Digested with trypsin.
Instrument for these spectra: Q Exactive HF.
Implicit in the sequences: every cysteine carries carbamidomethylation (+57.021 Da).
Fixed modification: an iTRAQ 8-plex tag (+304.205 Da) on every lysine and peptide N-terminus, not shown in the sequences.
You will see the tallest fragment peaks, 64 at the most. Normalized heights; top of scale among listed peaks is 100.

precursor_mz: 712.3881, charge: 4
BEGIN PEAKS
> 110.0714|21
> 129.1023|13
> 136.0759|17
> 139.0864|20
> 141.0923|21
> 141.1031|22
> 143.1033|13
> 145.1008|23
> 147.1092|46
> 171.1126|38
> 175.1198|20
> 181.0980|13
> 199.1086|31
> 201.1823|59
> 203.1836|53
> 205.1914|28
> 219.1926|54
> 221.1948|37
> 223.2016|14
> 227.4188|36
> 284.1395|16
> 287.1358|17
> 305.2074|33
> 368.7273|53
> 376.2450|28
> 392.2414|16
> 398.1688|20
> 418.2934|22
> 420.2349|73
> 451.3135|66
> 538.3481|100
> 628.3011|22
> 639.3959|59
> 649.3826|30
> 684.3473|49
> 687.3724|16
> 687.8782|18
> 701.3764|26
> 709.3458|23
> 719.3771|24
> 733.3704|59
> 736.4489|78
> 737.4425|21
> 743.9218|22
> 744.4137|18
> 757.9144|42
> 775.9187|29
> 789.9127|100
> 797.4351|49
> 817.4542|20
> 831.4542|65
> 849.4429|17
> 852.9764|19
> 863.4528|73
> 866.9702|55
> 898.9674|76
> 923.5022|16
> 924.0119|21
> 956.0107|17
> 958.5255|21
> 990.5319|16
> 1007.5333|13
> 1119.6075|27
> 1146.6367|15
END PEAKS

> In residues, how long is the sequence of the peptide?
It contains 20 residues.

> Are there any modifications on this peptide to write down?
The answer is yes: oxidation on M2.

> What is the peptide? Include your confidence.
1. DM(+15.99)AAFNERPIIFALSNPTSK (confidence 99%)

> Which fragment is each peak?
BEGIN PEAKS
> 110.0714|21 unassigned
> 129.1023|13 unassigned
> 136.0759|17 unassigned
> 139.0864|20 unassigned
> 141.0923|21 unassigned
> 141.1031|22 unassigned
> 143.1033|13 unassigned
> 145.1008|23 unassigned
> 147.1092|46 unassigned
> 171.1126|38 unassigned
> 175.1198|20 unassigned
> 181.0980|13 unassigned
> 199.1086|31 unassigned
> 201.1823|59 unassigned
> 203.1836|53 unassigned
> 205.1914|28 unassigned
> 219.1926|54 unassigned
> 221.1948|37 unassigned
> 223.2016|14 unassigned
> 227.4188|36 unassigned
> 284.1395|16 unassigned
> 287.1358|17 unassigned
> 305.2074|33 unassigned
> 368.7273|53 y4++
> 376.2450|28 unassigned
> 392.2414|16 a1+
> 398.1688|20 unassigned
> 418.2934|22 unassigned
> 420.2349|73 b1+
> 451.3135|66 y1+
> 538.3481|100 y2+
> 628.3011|22 b8++
> 639.3959|59 y3+
> 649.3826|30 unassigned
> 684.3473|49 unassigned
> 687.3724|16 unassigned
> 687.8782|18 unassigned
> 701.3764|26 unassigned
> 709.3458|23 b4+
> 719.3771|24 unassigned
> 733.3704|59 b10++
> 736.4489|78 y4+
> 737.4425|21 unassigned
> 743.9218|22 unassigned
> 744.4137|18 unassigned
> 757.9144|42 unassigned
> 775.9187|29 unassigned
> 789.9127|100 b11++
> 797.4351|49 unassigned
> 817.4542|20 unassigned
> 831.4542|65 unassigned
> 849.4429|17 unassigned
> 852.9764|19 unassigned
> 863.4528|73 b12++
> 866.9702|55 unassigned
> 898.9674|76 b13++
> 923.5022|16 unassigned
> 924.0119|21 unassigned
> 956.0107|17 unassigned
> 958.5255|21 unassigned
> 990.5319|16 unassigned
> 1007.5333|13 unassigned
> 1119.6075|27 unassigned
> 1146.6367|15 unassigned
END PEAKS

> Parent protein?
Malic enzyme (ME1, A0A452FQE3), residues 393 to 412.

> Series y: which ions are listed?
y1, y2, y3 and y4.

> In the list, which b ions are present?
b1, b4, b8, b10, b11, b12 and b13.

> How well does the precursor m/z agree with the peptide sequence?
Since the calculated m/z is 712.3887, the error works out to -0.9 ppm.